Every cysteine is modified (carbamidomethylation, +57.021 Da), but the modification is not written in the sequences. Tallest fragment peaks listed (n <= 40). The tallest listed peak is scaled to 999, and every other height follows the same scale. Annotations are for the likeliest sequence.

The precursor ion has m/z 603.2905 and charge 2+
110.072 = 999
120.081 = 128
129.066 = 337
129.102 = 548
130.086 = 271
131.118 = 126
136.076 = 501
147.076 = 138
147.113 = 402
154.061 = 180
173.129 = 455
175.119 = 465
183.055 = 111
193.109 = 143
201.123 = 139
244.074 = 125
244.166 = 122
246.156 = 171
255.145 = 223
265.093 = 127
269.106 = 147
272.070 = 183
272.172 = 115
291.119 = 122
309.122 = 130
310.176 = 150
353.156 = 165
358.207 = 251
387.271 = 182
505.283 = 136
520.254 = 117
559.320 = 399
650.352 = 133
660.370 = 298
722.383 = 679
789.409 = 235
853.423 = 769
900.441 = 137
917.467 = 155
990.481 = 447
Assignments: 175.119 is y1, 272.172 is y2, 559.320 is y5, 722.383 is y6, 853.423 is y7, 990.481 is y8, 353.156 is b3, 255.145 is y2-17, 173.129 is internal SL-28, 201.123 is internal SL, 269.106 is internal HM, 110.072 is H immonium, 136.076 is Y immonium
Peptide candidates:
#1 NTHMYSSLPR (99%)
Modified residues: none | Precursor mass error: +0.5 ppm | Neutral mass: 1204.566 Da | Residues the ladder does not order: N1-T2, S6-L8

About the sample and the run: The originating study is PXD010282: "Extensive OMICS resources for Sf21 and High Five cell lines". The study covers Spodoptera frugiperda and Trichoplusia ni. The proteins had been digested by trypsin. Charge deconvolution was applied to those fragments whose charge was readable.